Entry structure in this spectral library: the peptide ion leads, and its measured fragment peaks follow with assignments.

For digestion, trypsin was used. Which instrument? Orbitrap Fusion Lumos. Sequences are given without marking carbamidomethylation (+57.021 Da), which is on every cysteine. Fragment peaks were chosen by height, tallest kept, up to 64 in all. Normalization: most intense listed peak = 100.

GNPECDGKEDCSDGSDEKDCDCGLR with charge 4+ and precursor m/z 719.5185
127.050 17
129.102 19
133.042 6 imm(C(cam))
133.060 3
155.045 13 b2-NH3
172.071 12 b2
175.118 8 y1
186.123 3 internal GK
199.107 21 internal PE-CO
224.103 2
227.102 18 internal PE
240.133 5
252.096 5 b3-NH3
260.085 2 internal SDG
276.064 5 internal CD
288.202 6 y2
345.223 5 y3
381.138 4 b4-NH3
387.132 4 internal PEC
502.159 5 internal PECD
505.254 27 y4
559.178 2 internal PECDG
576.208 3
620.275 9 y5
622.290 3
647.215 6
701.249 2
707.779 3
773.296 3 y20+++
780.309 28 y6
820.633 3
826.639 9 y21+++
869.669 6
879.315 3
887.318 10 y15++
887.823 12 y15++ isotope
895.334 55 y7
896.666 3
905.828 3
931.340 6
1023.435 20 y8
1024.423 4
1134.461 13 y9-H2O
1152.474 24 y9
1160.423 3
1240.446 3
1267.497 7 y10
1304.446 4
1326.403 3
1411.556 43 y12
1526.574 17 y13
1552.512 7
1613.612 20 y14
1888.661 16 y16
1999.701 9 y17-H2O
2017.708 18 y17
2202.818 13 y19
2317.848 8 y20
2478.884 51
2588.900 22 y22-H2O
2606.941 14 y22
2608.916 7
2686.978 10 y23-NH3
2703.975 100 y23
Probability correct: 99%

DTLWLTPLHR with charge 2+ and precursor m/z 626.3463
110.071 2 imm(H)
129.102 2
130.065 1
132.080 1
141.102 4
144.065 3
147.112 2
159.091 35 imm(W)
175.119 14 y1
187.086 2
187.144 1 internal TL-CO
189.087 9 a2
199.071 11 b2-H2O
215.138 2 internal TL
217.082 17 b2
223.108 3
251.102 2
252.144 2
253.074 4
255.149 1
262.139 3
272.175 12 internal LW-CO
284.161 3
295.152 3 y2-NH3
300.170 15 internal LW
303.179 1 y5-H2O++
312.153 36 b3-H2O
330.166 14 b3
348.203 1 internal PLH
359.155 2
376.182 4
383.206 1 internal TLW-H2O
384.192 1
401.218 4 internal TLW
444.245 1
452.760 2 y7-H2O++
461.767 2 y7++
462.277 3
471.223 1
488.249 4 a4
498.235 1 b4-H2O
505.289 6 y4-NH3
516.244 13 b4
522.314 53 y4
562.320 2
579.336 10
605.354 2 y5-H2O
606.340 3 y5-NH3
611.300 2
623.361 72 y5
629.333 2 b5
692.416 4
718.428 8 y6-H2O
730.375 1 b6
736.445 100 y6
813.351 2
878.505 2
904.517 2 y7-H2O
905.502 14 y7-NH3
922.524 76 y7
999.437 4
1035.611 9 y8
Probability correct: 99%

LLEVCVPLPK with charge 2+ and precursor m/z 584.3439
102.055 2 imm(E)
112.112 2
120.080 1
129.101 4 y1-H2O
133.043 4 imm(C(cam))
136.075 3
147.113 5 y1
169.097 2
183.113 5
183.148 3 internal PL-CO
199.144 9
199.180 97 a2
201.122 6 internal EV-CO
209.127 4
211.108 2 internal EV-H2O
211.144 4 internal PL
215.139 6 internal LE-CO
226.155 6 y2-H2O
227.139 6 y2-NH3
227.175 47 b2
228.138 1
229.118 3 internal EV
232.110 4 internal VC-CO
243.134 11 internal LE
244.165 48 y2
249.124 2
260.106 10 internal VC
273.119 2
282.180 1
298.139 2
310.212 1 internal VPL
342.203 2 internal LEV
351.201 2
356.216 21 b3
357.158 3 internal CVP
357.255 2
359.174 4 internal VCV
371.137 12 internal EVC-H2O
379.198 3
389.147 8 internal EVC
397.208 4
406.737 2 y7++
407.246 2
411.221 1
420.191 1
427.235 1
454.301 80 y4
456.222 2
470.206 3
470.242 5 internal CVPL
488.217 5 internal EVCV
502.234 1 internal LEVC
553.370 14 y5
569.302 3
691.413 2
698.356 3
713.400 47 y6
778.447 7
804.406 2
812.468 50 y7
923.497 13 y8-H2O
941.510 100 y8
949.519 1
1054.593 14 y9
Probability correct: 99%

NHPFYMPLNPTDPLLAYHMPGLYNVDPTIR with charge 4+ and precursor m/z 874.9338
104.052 4 imm(M)
110.071 11 imm(H)
136.076 8 imm(Y)
171.112 3 internal GL
175.119 4 y1
183.148 12 internal PL-CO
199.107 4 internal PT
211.144 12 internal PL
224.114 3 a2
235.083 12 b2-NH3
245.128 5 internal PF
252.108 29 b2
268.164 3 internal PGL
269.105 4 internal HM
296.123 12 internal PTD-H2O
314.135 15 internal PTD
324.227 5 internal PLL
325.186 21 internal PLN
372.165 6 internal AYH
395.265 4 internal PLLA
408.192 15 internal PFY
428.176 3 internal NPTD
432.167 4 internal YHM
442.276 3
486.302 100 y4
496.228 4 b4
503.203 4 internal AYHM
530.333 3
539.231 6 internal PFYM
558.328 5 internal PLLAY
601.329 8 y5
623.335 5
631.300 5 a5
638.316 3 internal PLNPTD
642.273 4 b5-NH3
659.293 31 b5
695.387 6 internal PLLAYH
714.331 5 b12++
749.361 4
759.369 4
762.337 8 a6
773.303 6 b6-NH3
790.331 75 b6
814.445 10 y7
826.427 14
887.391 7 b7
940.461 3
972.466 3
977.499 10 y8
1000.469 19 b8
1008.525 4
1036.539 10
1093.560 5
1114.506 20 b9
1147.619 3 y10
1193.617 3
1244.660 75 y11
1246.655 10
1375.695 18 y12
1512.748 11 y13
1676.819 5
1747.887 3
2070.087 25 y18
2383.187 14 y21
Probability correct: 99%